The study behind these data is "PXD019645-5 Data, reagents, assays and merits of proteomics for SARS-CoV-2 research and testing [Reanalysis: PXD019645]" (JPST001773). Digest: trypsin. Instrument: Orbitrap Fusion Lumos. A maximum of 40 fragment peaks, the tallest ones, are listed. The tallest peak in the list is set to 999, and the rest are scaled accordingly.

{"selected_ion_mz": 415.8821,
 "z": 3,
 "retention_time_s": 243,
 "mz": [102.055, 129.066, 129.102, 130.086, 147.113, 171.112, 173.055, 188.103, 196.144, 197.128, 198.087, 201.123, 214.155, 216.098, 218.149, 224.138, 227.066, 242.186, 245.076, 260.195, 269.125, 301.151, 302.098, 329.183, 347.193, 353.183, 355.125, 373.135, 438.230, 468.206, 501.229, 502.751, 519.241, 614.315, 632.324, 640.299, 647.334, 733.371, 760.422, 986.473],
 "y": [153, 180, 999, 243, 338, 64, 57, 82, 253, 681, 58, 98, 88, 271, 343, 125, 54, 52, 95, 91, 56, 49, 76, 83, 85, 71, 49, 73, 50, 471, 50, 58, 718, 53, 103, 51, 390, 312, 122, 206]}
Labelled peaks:
147.113,y1
218.149,y2
347.193,y3
519.241,y5
647.334,y6
760.422,y7
438.230,y8^2
502.751,y9^2
129.102,y1-H2O
130.086,y1-NH3
201.123,y2-NH3
329.183,y3-H2O
501.229,y5-H2O
986.473,y9-H2O
224.138,b2-H2O
353.183,b3-H2O
468.206,b4-H2O
214.155,a2
173.055,GD internal
227.066,ED-H2O internal
242.186,LK internal
245.076,ED internal
301.151,KGD internal
302.098,GDE internal
373.135,GDEA internal
102.055,immonium E
Candidate: QIEDLKGDEAK [0.99]
Modifications: none | Formula: C52H88N14O21 | Monoisotopic mass: 1244.6248 Da | Explained intensity: 69% | Bond coverage: 8 of 10 | Neutral mass: 1244.624 Da | Stretches of unproven order: Q1-I2, G7-D8